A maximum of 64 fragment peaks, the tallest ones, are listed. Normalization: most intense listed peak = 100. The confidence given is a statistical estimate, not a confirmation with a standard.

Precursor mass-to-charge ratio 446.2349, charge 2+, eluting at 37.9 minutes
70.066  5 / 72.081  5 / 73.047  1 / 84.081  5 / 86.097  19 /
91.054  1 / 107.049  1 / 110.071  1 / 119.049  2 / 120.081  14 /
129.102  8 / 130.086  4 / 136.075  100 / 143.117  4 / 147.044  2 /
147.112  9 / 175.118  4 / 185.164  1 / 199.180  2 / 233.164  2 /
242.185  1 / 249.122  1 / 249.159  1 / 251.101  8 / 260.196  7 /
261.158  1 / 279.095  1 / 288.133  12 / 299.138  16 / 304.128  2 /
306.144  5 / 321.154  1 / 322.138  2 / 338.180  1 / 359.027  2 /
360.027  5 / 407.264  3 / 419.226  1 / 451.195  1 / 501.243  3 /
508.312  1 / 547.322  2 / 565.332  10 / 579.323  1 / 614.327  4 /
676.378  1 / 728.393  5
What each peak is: 84.081 imm. K-NH3; 86.097 imm. L/I; 120.081 imm. F; 129.102 y1-H2O; 130.086 y1-NH3; 136.075 imm. Y; 147.112 y1; 233.164 int. FL-CO; 242.185 y2-H2O; 249.122 int. TF; 260.196 y2; 261.158 int. FL; 288.133 int. GTF-H2O; 299.138 a2; 304.128 int. YGT-H2O; 306.144 int. GTF; 322.138 int. YGT; 407.264 y3; 419.226 int. GTFL; 508.312 y4; 547.322 y5-H2O; 565.332 y5; 728.393 y6
Sequence: YYGTFLK
Confidence in the match: almost certain
Modified residues: none; Molecular formula: C45H62N8O11; Monoisotopic mass: 890.4538 Da; Cleavages seen: 6 of 6; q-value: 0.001; Neutral mass: 890.455 Da; Order taken from the database: none

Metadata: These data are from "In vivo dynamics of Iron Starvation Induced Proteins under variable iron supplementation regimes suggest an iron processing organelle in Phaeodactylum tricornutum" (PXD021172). Derived from Phaeodactylum tricornutum. Sample details: material: cells. Proteolysis: trypsin. Analysis was carried out on Q Exactive Plus.